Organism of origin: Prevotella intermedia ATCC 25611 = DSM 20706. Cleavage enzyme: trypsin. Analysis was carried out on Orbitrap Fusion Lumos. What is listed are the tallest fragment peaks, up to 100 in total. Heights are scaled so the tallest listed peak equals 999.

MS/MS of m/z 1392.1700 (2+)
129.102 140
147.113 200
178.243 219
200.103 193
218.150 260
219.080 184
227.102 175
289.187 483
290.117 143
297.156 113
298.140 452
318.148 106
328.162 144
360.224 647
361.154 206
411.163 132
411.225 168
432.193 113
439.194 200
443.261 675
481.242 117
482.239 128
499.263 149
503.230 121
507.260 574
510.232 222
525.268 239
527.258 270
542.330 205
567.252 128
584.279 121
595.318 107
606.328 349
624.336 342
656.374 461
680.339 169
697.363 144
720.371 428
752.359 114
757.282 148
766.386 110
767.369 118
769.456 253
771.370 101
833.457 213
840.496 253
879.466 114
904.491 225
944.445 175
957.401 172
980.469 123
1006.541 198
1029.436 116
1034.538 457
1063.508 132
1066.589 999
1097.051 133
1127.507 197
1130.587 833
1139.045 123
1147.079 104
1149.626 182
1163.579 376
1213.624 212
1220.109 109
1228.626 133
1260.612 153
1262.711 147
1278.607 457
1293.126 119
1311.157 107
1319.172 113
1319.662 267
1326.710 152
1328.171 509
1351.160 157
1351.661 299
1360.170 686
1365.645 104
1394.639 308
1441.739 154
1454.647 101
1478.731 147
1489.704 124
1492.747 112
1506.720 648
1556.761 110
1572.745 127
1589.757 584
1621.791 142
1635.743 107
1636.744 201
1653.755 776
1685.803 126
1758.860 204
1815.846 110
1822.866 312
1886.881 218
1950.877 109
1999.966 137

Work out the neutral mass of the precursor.
First m/z − 1.00728, then × 2: 2782.325 Da.

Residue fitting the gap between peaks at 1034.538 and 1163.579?
Difference 129.041, in line with glutamate (E) (residue mass 129.043).

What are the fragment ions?
129.10 (y1-H2O) | 147.11 (y1) | 200.10 (b2) | 218.15 (y2) | 219.08 (int(M(ox)A)) | 227.10 (int(PE)) | 289.19 (y3) | 290.12 (int(M(ox)AA)) | 298.14 (int(PEA)) | 318.15 (int(VM(ox)A)) | 328.16 (int(GGNV)) | 360.22 (y4) | 361.15 (int(NVM(ox))) | 411.16 (b5-NH3) | 411.23 (int(PEAL)) | 432.19 (int(NVM(ox)A)) | 443.26 (y5-CH4SO) | 499.26 (a6) | 507.26 (y5) | 510.23 (b6-NH3) | 525.27 (int(PEALN)) | 527.26 (b6) | 542.33 (y6-CH4SO) | 567.25 (b7-NH3) | 584.28 (b7) | 606.33 (y6) | 624.34 (int(PEALNV)) | 656.37 (y7-CH4SO) | 680.34 (b8-NH3) | 697.36 (b8) | 720.37 (y7) | 766.39 (b9-H2O) | 767.37 (b9-NH3) | 769.46 (y8-CH4SO) | 833.46 (y8) | 840.50 (y9-CH4SO) | 879.47 (b10-H2O) | 904.49 (y9) | 1006.54 (a11) | 1034.54 (b11) | 1066.59 (y11-CH4SO) | 1130.59 (y11) | 1139.05 (b22^2) | 1163.58 (b12) | 1213.62 (y12-CH4SO) | 1278.61 (b13) | 1326.71 (y13-CH4SO) | 1360.17 (p-CH4SO^2) | 1441.74 (y14-CH4SO) | 1478.73 (a15) | 1489.70 (b15-NH3) | 1506.72 (b15) | 1556.76 (y15-CH4SO) | 1589.76 (b16-CH4SO) | 1635.74 (b16-H2O) | 1636.74 (b16-H2O iso1) | 1653.76 (b16) | 1685.80 (y16-CH4SO) | 1815.85 (b18-CH4SO) | 1822.87 (y17-CH4SO) | 1886.88 (b19-CH4SO) | 1950.88 (b19) | 1999.97 (b20-CH4SO)

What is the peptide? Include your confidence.
#1 AQGGNVGLSLHEDDLM(ox)PEALNVM(ox)AAAK (0.99)

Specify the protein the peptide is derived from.
Phosphoglycerate kinase (pgk, A0A2D3L615), residues 248 to 274.

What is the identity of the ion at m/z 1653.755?
The peak at m/z 1653.755 is b16: the first 16 residues (AQGGNVGLSLHEDDLM), charge 1+.

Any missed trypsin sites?
It has none.